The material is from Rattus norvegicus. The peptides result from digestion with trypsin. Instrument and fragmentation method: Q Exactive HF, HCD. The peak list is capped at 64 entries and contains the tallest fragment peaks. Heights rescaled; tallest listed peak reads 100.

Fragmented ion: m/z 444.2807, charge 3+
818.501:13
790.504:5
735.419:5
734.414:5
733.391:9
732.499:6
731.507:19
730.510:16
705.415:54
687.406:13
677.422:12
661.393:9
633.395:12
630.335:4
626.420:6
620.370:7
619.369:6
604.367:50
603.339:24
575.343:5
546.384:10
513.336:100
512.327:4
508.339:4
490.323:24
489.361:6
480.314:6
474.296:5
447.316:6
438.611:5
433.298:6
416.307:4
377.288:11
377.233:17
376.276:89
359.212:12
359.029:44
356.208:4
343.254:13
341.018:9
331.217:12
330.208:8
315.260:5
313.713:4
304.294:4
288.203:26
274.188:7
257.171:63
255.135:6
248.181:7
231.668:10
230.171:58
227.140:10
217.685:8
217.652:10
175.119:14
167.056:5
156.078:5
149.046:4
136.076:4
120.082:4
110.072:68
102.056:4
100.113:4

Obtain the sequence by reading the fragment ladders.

Precursor m/z 444.2807, charge 3+, neutral mass 1329.820 Da.

y ions in order from the C-terminus, measured from water plus a proton (19.018):
y1 376.276: +357.258 = K(+229.16)
y2 513.336: +137.060 = H
y3 626.420: +113.084 = L/I
The gap from the last y ion to the whole peptide (MH+) is 704.41, which corresponds to a stretch that the mass alone does not identify

From the N-terminus, the b series, with one proton (1.007) as its origin:
b2 490.323: +489.316 = a gap that may be F + L/I, after taking off the terminal +229.16 (this step gives no order)
b3 604.367: +114.044 = N
b4 705.415: +101.048 = T
b5 818.501: +113.086 = L/I
Interval from the last b ion to the full peptide (MH+ less H2O): 494.32 = a gap that may be H + K(+229.16) (this step gives no order)

Reading, N- to C-terminus: [489.316 Da]NTLHK[TMT6plex] (unresolved stretches are given as masses). Any L could be I.

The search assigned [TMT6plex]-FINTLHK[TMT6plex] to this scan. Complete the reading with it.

489.316 = [TMT6plex]-FI (calculated 489.315)
Peptide mass: 1329.817 Da (calculated).

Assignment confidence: 99%
Peaks accounted for: 513.336 [y2], 376.276 [y1], 110.072 [Imm-H], 257.171 [y2^2], 230.171 [tag ion], 705.415 [b4], 604.367 [b3], 490.323 [b2], 818.501 [b5], 687.406 [b4-H2O], 677.422 [a4], 626.420 [y3], 790.504 [a5], 120.082 [Imm-F], 313.713 [y3^2]